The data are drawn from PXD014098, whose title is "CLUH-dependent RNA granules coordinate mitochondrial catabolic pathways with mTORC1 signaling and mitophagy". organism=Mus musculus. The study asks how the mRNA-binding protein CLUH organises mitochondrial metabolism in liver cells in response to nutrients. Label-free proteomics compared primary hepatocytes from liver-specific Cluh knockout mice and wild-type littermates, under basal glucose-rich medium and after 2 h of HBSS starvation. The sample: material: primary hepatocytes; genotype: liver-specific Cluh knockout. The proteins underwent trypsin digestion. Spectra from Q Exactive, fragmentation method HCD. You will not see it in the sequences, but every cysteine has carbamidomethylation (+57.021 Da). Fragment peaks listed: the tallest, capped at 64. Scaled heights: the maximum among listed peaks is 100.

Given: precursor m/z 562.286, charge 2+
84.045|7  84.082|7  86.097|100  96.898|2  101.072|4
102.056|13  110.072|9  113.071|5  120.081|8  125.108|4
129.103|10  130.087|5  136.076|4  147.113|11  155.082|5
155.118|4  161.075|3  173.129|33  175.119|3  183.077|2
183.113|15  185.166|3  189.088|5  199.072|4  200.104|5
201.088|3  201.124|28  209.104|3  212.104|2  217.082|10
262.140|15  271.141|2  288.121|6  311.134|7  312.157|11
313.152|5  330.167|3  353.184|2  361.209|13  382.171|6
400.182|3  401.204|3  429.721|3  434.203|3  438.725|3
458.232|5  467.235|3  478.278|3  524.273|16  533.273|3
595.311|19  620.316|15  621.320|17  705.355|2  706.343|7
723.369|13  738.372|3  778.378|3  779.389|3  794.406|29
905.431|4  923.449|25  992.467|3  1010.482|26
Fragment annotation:
147.113 y1 +K
262.140 y2 +D
361.209 y3 +V
524.273 y4 +Y
595.311 y5 +A
723.369 y6 +Q
794.406 y7 +A
923.449 y8 +E
1010.482 y9 +S
201.124 b2 +LS
330.167 b3 +E
401.204 b4 +A
129.103 y1-H2O
130.087 y1-NH3
705.355 y6-H2O
706.343 y6-NH3
353.184 y6-H2O++
905.431 y8-H2O
992.467 y9-H2O
183.113 b2-H2O
312.157 b3-H2O
173.129 a2
183.077 int(EA-H2O)
189.088 int(SE-CO)
199.072 int(SE-H2O)
200.104 int(AQ)
201.088 int(EA)
217.082 int(SE)
271.141 int(AQA)
288.121 int(SEA)
400.182 int(EAQA)
434.203 int(AQAY)
84.045 E-H2O immonium
84.082 K-NH3 immonium
86.097 L/I immonium
101.072 Q immonium
102.056 E immonium
136.076 Y immonium
Candidate peptides:
1. LSEAQAYVDK: 99%
Formula: C49H78N12O18; Precursor neutral mass: 1122.557 Da; Order not fixed by the main ion series: none